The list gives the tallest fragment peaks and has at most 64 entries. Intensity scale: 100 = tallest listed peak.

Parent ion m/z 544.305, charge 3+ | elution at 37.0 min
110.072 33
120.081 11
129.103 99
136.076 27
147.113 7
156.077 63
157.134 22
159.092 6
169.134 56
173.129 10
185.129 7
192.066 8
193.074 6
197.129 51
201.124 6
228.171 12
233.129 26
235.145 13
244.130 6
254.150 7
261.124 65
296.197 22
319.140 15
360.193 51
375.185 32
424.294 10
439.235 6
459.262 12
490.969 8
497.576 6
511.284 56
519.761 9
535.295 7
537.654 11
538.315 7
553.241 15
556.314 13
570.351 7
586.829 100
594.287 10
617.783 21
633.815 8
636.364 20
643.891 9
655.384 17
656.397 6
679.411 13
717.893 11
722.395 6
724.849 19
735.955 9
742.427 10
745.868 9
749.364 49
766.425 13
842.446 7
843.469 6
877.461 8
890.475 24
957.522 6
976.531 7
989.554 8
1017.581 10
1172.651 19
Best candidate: VPYVPVVKPVAYYH
Match probability: 99%
Modifications: none
Chemical formula: C82H119N17O18
Calculated monoisotopic mass: 1629.8919 Da
Explained intensity: 64%
Cleavages seen: 11 of 13
From protein: Extensin-1-like (LOC103511705, A0A1S3D574)
Location: 115-128
Precursor neutral mass: 1629.893 Da
Ions assigned:
110.072 33 imm H
120.081 11 unknown
129.103 99 unknown
136.076 27 imm Y
147.113 7 unknown
156.077 63 y1
157.134 22 unknown
159.092 6 unknown
169.134 56 a2
173.129 10 unknown
185.129 7 unknown
192.066 8 unknown
193.074 6 unknown
197.129 51 b2
201.124 6 unknown
228.171 12 internal VK
233.129 26 internal PY-28
235.145 13 unknown
244.130 6 unknown
254.150 7 unknown
261.124 65 internal PY
296.197 22 internal VPV
319.140 15 y2
360.193 51 b3
375.185 32 y6^2+
424.294 10 internal PVVK
439.235 6 y7^2+
459.262 12 b4
490.969 8 unknown
497.576 6 unknown
511.284 56 y13^3+
519.761 9 unknown
535.295 7 unknown
537.654 11 unknown
538.315 7 unknown
553.241 15 y4
556.314 13 b5
570.351 7 unknown
586.829 100 y10^2+
594.287 10 unknown
617.783 21 unknown
633.815 8 unknown
636.364 20 y11^2+
643.891 9 unknown
655.384 17 b6
656.397 6 unknown
679.411 13 unknown
717.893 11 y12^2+
722.395 6 unknown
724.849 19 unknown
735.955 9 unknown
742.427 10 unknown
745.868 9 unknown
749.364 49 y6
766.425 13 y13^2+
842.446 7 unknown
843.469 6 unknown
877.461 8 y7
890.475 24 unknown
957.522 6 unknown
976.531 7 y8
989.554 8 unknown
1017.581 10 unknown
1172.651 19 y10

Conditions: Source species: Diaphorina citri. Keep in mind that nobody digested this sample with a protease before measuring it. MS used: Orbitrap Fusion Lumos.